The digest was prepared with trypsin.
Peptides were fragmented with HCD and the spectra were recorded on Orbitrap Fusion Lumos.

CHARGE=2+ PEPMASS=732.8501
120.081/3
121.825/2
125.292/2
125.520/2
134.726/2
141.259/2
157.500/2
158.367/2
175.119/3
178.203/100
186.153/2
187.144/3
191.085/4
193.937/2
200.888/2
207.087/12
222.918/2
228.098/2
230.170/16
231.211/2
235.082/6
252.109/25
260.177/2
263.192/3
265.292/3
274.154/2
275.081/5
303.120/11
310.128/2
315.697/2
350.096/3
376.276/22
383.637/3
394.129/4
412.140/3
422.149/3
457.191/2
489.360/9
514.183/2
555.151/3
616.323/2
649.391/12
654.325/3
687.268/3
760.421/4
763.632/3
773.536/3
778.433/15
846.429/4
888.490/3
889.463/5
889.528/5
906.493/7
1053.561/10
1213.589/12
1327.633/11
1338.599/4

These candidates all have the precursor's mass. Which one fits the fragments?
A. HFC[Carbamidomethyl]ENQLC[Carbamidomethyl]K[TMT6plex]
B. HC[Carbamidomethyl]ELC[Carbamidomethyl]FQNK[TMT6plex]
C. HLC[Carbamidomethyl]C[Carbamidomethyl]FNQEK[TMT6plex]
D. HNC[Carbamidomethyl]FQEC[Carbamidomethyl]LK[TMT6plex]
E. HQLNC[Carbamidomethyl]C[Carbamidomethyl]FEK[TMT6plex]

D.

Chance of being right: 0.99
Fragment matches: y1 376.276, y2 489.360, y3 649.391, y4 778.433, y5 906.493, y6 1053.561, y7 1213.589, y8 1327.633, b2 252.109, b3 412.140, b5 687.268, y4-H2O 760.421, y5-H2O 888.490, y5-NH3 889.463, b2-NH3 235.082, b3-H2O 394.129, internal NC[Carbamidomethyl] 275.081, internal NC[Carbamidomethyl]F 422.149, imm. F 120.081, cleaved tag 230.170